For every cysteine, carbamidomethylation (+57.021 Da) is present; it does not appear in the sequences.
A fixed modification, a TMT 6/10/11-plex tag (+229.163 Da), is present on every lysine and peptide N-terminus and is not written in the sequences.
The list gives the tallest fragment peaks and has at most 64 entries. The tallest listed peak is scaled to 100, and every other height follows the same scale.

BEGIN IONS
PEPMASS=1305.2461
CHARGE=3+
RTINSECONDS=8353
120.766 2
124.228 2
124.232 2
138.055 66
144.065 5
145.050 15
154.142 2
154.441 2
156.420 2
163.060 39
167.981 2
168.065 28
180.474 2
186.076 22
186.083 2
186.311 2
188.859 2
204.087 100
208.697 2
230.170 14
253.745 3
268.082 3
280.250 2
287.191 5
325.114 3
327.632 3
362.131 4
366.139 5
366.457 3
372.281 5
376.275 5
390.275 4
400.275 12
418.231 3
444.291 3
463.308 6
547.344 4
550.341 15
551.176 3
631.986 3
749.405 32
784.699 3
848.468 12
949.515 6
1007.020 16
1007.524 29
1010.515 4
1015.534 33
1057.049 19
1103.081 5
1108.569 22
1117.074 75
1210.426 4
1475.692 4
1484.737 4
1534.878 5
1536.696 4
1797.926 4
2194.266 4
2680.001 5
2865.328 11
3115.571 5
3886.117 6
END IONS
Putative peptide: GIFSDVTASVCNSSK with an N-glycan of about 1882 Da, composition not settled, taking the precursor as the M+2 isotope peak [fairly confident]
Precursor neutral mass: 3912.716 Da
Peak annotations:
138.055  ox HexNAc fragment
144.065  ox HexNAc fragment
168.065  ox HexNAc-2H2O
186.076  ox HexNAc-H2O
204.087  ox HexNAc
230.170  tag ion
287.191  b1
366.139  ox HexHexNAc
372.281  a2
376.275  y1
400.275  b2
463.308  y2
547.344  b3
550.341  y3
749.405  b5
848.468  b6
949.515  b7
1010.515  y7
1015.534  Y0^2+
1117.074  Y1^2+

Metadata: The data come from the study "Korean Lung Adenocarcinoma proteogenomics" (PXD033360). The sample was obtained from Homo sapiens. The sample: material: lung tissue; clinical group: never-smoker lung adenocarcinoma without EGFR or ALK alteration; extract: tryptic peptides, high-pH reversed-phase fraction, global proteome; fraction: 6. Peptides were generated by digestion with trypsin. Instrument = Q Exactive; fragmentation = HCD.